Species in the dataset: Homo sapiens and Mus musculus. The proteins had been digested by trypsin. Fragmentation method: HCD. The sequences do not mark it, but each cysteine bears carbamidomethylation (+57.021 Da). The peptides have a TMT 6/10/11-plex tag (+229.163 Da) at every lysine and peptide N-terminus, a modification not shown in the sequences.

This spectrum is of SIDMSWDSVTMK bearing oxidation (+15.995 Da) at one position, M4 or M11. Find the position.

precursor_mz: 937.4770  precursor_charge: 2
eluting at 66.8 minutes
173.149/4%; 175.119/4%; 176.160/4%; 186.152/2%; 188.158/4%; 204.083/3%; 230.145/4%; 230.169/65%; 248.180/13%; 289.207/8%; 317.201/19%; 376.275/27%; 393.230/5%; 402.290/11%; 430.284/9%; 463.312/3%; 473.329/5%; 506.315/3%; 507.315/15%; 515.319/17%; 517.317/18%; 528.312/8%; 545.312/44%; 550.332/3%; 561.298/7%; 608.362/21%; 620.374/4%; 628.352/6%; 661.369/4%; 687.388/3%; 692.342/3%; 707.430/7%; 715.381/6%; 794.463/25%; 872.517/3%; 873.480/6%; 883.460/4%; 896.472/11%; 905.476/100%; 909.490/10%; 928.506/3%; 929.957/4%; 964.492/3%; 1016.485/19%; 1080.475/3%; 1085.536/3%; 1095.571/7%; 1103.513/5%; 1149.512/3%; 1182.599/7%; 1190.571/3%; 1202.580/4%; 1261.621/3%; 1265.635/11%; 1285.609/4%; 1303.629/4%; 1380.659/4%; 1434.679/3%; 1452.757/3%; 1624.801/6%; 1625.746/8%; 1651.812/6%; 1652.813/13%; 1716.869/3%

SIDM(ox)SWDSVTMK, with M4 as the site. ion(s): y2 at 507.315, y3 at 608.362 and y5 at 794.463 | fits: M4 | does not fit: M11.

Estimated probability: 0.99
Labelled peaks:
230.169	whole tag
289.207	a1
317.201	b1
376.275	y1
402.290	a2
430.284	b2
507.315	y2
517.317	a3
545.312	b3
608.362	y3
628.352	b4-CH4SO
692.342	b4
707.430	y4
715.381	b5-CH4SO
794.463	y5
905.476	precursor-CH4SO^2+
909.490	y6
1016.485	b7-CH4SO
1080.475	b7
1095.571	y7
1103.513	b8-CH4SO
1149.512	b8-H2O
1182.599	y8
1202.580	b9-CH4SO
1265.635	y9-CH4SO
1303.629	b10-CH4SO
1380.659	y10-CH4SO
1434.679	b11-CH4SO